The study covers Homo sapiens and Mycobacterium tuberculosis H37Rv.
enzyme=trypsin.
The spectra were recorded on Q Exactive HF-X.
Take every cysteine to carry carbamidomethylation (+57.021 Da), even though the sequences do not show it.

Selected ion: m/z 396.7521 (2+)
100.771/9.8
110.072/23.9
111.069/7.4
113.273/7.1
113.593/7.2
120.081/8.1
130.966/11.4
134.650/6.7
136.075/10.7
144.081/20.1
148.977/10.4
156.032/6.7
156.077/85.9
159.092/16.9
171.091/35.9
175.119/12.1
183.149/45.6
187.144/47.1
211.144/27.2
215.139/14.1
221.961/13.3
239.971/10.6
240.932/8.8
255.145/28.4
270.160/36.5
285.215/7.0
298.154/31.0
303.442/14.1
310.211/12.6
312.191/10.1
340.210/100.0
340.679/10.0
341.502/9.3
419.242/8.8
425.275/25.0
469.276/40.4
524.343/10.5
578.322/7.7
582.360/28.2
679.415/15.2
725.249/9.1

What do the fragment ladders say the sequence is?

Converting the precursor at m/z 396.7521 (2+) to neutral mass gives 791.490 Da.

y series, reading in from the C-terminus, initial value water plus a proton (19.018):
y1 156.077: +137.059 = H
y2 255.145: +99.068 = V
y4 469.276: +214.131 = tentatively L/I + T, order unknown
y5 582.360: +113.084 = L/I
y6 679.415: +97.055 = P
Final y -> MH+: 113.08 = L/I

The b series goes from the N-terminus, and its starting value is a proton (1.007):
b2 211.144: +210.137 = tentatively L/I + P, order unknown
b4 425.275: +214.131 = tentatively L/I + T, order unknown
Remainder from the last b ion to MH+ minus water: 349.21 = an unread stretch

Given the precursor mass, the b ion at 425.275 and the y ion at 469.276 break bonds that are 101.05 apart: T
Given the precursor mass, the b ion at 425.275 and the y ion at 255.145 break bonds that are 113.08 apart: L/I

The matching sequence is IPLTLVH, which has a calculated mass of 791.491 Da. The masses do not tell L from I, so that choice is not read from the ladders.

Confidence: near certain, 99%
Peak labels: 156.077: y1 | 255.145: y2 | 469.276: y4 | 582.360: y5 | 679.415: y6 | 340.210: y6²⁺ | 211.144: b2 | 425.275: b4 | 183.149: a2 | 187.144: int LT-CO | 215.139: int LT | 312.191: int PLT | 524.343: int PLTLV | 110.072: Imm-H